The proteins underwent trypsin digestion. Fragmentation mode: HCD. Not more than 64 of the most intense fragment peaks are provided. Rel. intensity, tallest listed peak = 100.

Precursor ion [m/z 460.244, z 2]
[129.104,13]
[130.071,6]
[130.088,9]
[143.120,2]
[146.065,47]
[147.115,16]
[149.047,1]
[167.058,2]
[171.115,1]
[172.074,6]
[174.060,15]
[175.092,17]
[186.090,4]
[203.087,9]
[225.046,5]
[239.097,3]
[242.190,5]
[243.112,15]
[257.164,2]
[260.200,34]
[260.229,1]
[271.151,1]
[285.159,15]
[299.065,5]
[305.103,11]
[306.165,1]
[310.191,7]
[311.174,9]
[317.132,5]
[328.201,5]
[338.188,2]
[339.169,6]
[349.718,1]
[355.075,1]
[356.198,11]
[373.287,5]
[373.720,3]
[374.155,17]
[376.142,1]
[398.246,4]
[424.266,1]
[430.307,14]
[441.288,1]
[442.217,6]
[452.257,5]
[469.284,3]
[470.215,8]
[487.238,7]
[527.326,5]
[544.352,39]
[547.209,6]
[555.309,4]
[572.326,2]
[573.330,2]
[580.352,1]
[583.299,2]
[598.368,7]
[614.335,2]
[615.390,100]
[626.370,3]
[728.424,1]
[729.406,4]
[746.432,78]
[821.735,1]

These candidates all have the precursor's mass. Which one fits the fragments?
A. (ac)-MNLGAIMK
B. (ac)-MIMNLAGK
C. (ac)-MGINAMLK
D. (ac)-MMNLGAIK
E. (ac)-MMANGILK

Result: E, (ac)-MMANGILK. Matched b and y ions stand at 4 for A, 4 for B, 5 for C, 7 for D and 12 for E.

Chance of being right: 99%
Peak assignments: y1-18 = 129.104; y1-17 = 130.088; internal-GI-28 = 143.120; a1 = 146.065; y1 = 147.115; internal-GI = 171.115; internal-NG = 172.074; b1 = 174.060; internal-MA-28 = 175.092; internal-AN = 186.090; internal-MA = 203.087; y2-18 = 242.190; internal-ANG = 243.112; y2 = 260.200; internal-NGI = 285.159; b2 = 305.103; internal-MAN = 317.132; internal-ANGI = 356.198; y3 = 373.287; y7^2+ = 373.720; internal-MANG = 374.155; b3 = 376.142; internal-NGIL = 398.246; y4 = 430.307; y5-17 = 527.326; y5 = 544.352; b5 = 547.209; y6-17 = 598.368; y6 = 615.390; y7-17 = 729.406; y7 = 746.432